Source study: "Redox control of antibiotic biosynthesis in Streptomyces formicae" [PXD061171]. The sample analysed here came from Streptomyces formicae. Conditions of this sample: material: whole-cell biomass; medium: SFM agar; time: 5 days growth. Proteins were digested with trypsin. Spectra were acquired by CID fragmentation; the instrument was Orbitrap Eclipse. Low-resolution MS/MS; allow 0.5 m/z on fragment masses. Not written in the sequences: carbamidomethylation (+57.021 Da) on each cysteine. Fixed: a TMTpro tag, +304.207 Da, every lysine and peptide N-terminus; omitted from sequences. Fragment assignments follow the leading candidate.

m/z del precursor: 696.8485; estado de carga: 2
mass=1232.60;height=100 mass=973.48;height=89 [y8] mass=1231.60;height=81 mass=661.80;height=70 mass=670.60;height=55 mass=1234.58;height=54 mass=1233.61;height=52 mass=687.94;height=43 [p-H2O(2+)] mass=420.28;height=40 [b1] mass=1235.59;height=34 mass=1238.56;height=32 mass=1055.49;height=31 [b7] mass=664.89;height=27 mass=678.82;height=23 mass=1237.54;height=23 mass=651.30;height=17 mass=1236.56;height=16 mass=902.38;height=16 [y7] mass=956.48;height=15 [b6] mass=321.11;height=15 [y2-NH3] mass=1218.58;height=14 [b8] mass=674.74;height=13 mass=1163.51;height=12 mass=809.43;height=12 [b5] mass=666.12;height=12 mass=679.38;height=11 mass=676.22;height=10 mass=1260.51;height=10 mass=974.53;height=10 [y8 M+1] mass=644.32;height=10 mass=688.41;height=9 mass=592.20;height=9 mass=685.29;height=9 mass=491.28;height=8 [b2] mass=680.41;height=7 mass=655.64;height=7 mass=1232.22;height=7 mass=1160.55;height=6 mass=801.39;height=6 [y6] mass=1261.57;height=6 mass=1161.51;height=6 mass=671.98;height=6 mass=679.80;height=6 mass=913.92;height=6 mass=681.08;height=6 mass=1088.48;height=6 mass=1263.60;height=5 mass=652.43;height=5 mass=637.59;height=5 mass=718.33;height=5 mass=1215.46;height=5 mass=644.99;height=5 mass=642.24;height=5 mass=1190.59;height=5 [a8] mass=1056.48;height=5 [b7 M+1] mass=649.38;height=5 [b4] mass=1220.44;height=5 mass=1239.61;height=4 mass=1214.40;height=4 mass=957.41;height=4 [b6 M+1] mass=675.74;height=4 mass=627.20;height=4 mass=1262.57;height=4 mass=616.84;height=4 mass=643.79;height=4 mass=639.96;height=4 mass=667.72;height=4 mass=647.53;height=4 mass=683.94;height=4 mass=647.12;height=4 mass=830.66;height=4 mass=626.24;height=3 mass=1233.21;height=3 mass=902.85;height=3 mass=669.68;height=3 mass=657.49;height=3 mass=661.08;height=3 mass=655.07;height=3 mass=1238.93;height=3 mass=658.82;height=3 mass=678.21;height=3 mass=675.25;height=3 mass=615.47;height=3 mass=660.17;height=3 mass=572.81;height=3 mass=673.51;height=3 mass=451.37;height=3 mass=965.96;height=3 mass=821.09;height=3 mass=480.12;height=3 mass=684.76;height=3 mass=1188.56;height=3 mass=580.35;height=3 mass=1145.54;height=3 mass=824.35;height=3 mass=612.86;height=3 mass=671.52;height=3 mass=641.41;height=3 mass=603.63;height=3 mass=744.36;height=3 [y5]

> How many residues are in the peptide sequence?
It contains 9 residues.

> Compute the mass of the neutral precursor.
With 1.00728 as the proton mass, (m/z − 1.00728) × 2 = 1391.682 Da.

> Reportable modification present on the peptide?
No reportable modification.

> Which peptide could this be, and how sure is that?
{"DATGCFVYR": "near certain, 99%"}

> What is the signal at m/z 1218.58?
m/z 1218.58 is assigned as b8, that is, the first 8 residues (DATGCFVY), charge 1+.

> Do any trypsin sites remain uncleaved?
The peptide contains none.

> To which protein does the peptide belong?
assimilatory sulfite reductase (ferredoxin) (KY5_2545, A0A291Q7V3), residues 137 to 145.

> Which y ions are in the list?
y5, y6, y7 and y8.